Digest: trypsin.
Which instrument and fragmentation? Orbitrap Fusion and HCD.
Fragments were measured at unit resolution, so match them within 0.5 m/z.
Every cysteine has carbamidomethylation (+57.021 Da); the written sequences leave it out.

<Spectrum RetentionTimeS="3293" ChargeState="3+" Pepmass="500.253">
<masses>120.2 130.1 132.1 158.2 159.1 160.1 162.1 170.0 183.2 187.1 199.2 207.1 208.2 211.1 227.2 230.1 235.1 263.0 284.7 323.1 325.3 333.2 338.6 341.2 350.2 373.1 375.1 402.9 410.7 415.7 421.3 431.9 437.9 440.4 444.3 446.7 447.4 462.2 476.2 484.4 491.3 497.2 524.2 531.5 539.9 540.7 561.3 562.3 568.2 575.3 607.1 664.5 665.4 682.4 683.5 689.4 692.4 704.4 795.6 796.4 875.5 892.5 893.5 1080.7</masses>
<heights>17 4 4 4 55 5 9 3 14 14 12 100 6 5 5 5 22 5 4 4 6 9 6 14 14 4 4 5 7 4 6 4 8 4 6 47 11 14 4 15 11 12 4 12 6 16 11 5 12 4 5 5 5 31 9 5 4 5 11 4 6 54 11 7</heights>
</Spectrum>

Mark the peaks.
341.2 is y3, 440.4 is y4, 497.2 is y5, 568.2 is y6, 284.7 is y6^2+, 682.4 is y7, 795.6 is y8, 892.5 is y9, 446.7 is y9^2+, 539.9 is y10^2+, 575.3 is y11^2+, 235.1 is b2, 350.2 is b3, 421.3 is b4, 704.4 is b6, 130.1 is y1-NH3, 187.1 is y2-NH3, 875.5 is y9-NH3, 207.1 is a2, 120.2 is F immonium, 159.1 is W immonium, 683.5 is y7 isotope, 796.4 is y8 isotope, 893.5 is y9 isotope

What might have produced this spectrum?
SFDAWPINAGVHGK, probability 99%